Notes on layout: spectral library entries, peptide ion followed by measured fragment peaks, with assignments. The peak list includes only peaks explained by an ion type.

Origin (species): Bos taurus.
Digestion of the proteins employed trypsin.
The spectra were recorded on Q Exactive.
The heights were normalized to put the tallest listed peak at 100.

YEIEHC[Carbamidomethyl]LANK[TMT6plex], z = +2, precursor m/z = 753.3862
- 102.056 = 5 E immonium
- 110.072 = 91 H immonium
- 133.043 = 3 C(cam) immonium
- 136.076 = 38 Y immonium
- 215.140 = 6 int. EI-CO
- 230.171 = 100 intact tag
- 239.115 = 4 int. EH-CO
- 243.134 = 6 int. EI
- 246.127 = 6 int. C[Carbamidomethyl]L-CO
- 249.099 = 11 int. EH-H2O
- 265.119 = 31 a2
- 267.109 = 19 int. EH
- 270.102 = 3 int. HC[Carbamidomethyl]-CO
- 274.122 = 3 int. C[Carbamidomethyl]L
- 293.114 = 60 b2
- 298.097 = 16 int. HC[Carbamidomethyl]
- 345.159 = 3 int. C[Carbamidomethyl]LA
- 376.276 = 34 y1
- 380.194 = 6 int. IEH
- 406.198 = 7 b3
- 409.129 = 5 int. EHC[Carbamidomethyl]-H2O
- 411.181 = 3 int. HC[Carbamidomethyl]L
- 427.140 = 7 int. EHC[Carbamidomethyl]
- 486.269 = 26 y6^2
- 490.320 = 30 y2
- 535.240 = 3 b4
- 541.785 = 3 y7-H2O^2
- 550.791 = 4 y7^2
- 561.357 = 49 y3
- 644.305 = 10 a5
- 671.855 = 3 y9^2
- 672.296 = 10 b5
- 674.441 = 39 y4
- 744.377 = 3 precursor-H2O^2
- 744.879 = 4 precursor-NH3^2
- 804.334 = 3 a6
- 817.445 = 5 y5-NH3
- 832.329 = 9 b6
- 834.472 = 50 y5
- 971.531 = 16 y6
- 1100.574 = 7 y7
Posterior probability: 99%

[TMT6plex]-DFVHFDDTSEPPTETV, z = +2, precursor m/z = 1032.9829
- 102.055 = 5 E immonium
- 110.072 = 56 H immonium
- 118.087 = 6 y1
- 120.081 = 15 F immonium
- 167.118 = 6 int. PP-CO
- 171.113 = 11 int. PT-CO
- 181.097 = 14 int. PT-H2O
- 195.113 = 13 int. PP
- 199.108 = 16 int. PT
- 209.093 = 4 int. EP-H2O
- 213.086 = 5 int. TE-H2O
- 219.133 = 9 y2
- 227.103 = 9 int. EP
- 230.170 = 96 intact tag
- 231.097 = 10 int. TE
- 278.150 = 12 int. PPT-H2O
- 285.136 = 4 int. HF
- 296.160 = 19 int. PPT
- 310.140 = 12 int. PTE-H2O
- 314.134 = 8 int. SEP
- 328.150 = 10 int. PTE
- 345.197 = 18 b1
- 425.203 = 28 int. EPPT
- 429.197 = 6 int. PTET
- 464.270 = 8 a2
- 492.265 = 28 b2
- 526.250 = 10 int. PPTET
- 528.271 = 4 y5-H2O
- 546.276 = 15 y5
- 563.340 = 12 a3
- 591.333 = 49 b3
- 594.780 = 8 b8-H2O^2
- 603.785 = 7 b8^2
- 625.318 = 13 y6-H2O
- 643.329 = 100 y6
- 700.398 = 11 a4
- 702.813 = 8 b10-H2O^2
- 711.821 = 7 b10^2
- 728.392 = 37 b4
- 760.347 = 9 b11^2
- 847.462 = 5 a5
- 875.458 = 12 b5
- 990.487 = 15 b6
- 1105.513 = 19 b7
- 1188.557 = 4 b8-H2O
- 1206.566 = 8 b8
- 1275.586 = 9 b9-H2O
- 1422.637 = 36 b10
Posterior probability: 99%

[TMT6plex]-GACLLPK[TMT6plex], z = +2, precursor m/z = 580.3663
- 230.171 = 89 intact tag
- 259.198 = 4 a1
- 287.192 = 11 b1
- 330.235 = 9 a2
- 358.229 = 12 b2
- 376.276 = 25 y1
- 433.244 = 7 a3
- 461.239 = 30 b3
- 473.330 = 100 y2
- 546.328 = 21 a4
- 571.366 = 3 precursor-H2O^2
- 574.323 = 55 b4
- 586.413 = 9 y3
- 659.413 = 13 a5
- 687.408 = 51 b5
- 699.502 = 3 y4
- 802.501 = 6 y5
- 873.539 = 2 y6
Posterior probability: 99%

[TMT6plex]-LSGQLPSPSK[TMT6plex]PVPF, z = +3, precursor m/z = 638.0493
- 101.071 = 5 Q immonium
- 120.081 = 32 F immonium
- 166.086 = 2 y1
- 230.170 = 91 intact tag
- 263.139 = 100 y2
- 315.259 = 7 a1
- 343.254 = 15 b1
- 430.286 = 11 b2
- 487.308 = 17 b3
- 500.804 = 3 y7^2
- 524.339 = 4 int. PSK[TMT6plex]-H2O
- 542.349 = 14 int. PSK[TMT6plex]
- 554.388 = 3 int. K[TMT6plex]PV
- 587.371 = 26 a4
- 615.366 = 84 b4
- 629.381 = 5 int. SPSK[TMT6plex]
- 641.414 = 3 int. SK[TMT6plex]PV
- 700.456 = 13 a5
- 718.436 = 3 b10-H2O^2
- 726.434 = 10 int. PSPSK[TMT6plex]
- 727.441 = 19 b10^2
- 728.449 = 41 b5
- 738.470 = 11 int. PSK[TMT6plex]PV
- 775.971 = 2 b11^2
- 807.498 = 2 b6-H2O
- 816.518 = 2 y5
- 823.492 = 2 int. PSPSK[TMT6plex]P
- 825.503 = 9 b6
- 884.545 = 2 a7
- 912.535 = 6 b7
- 1000.604 = 8 y7
- 1184.680 = 3 y9
Posterior probability: 99%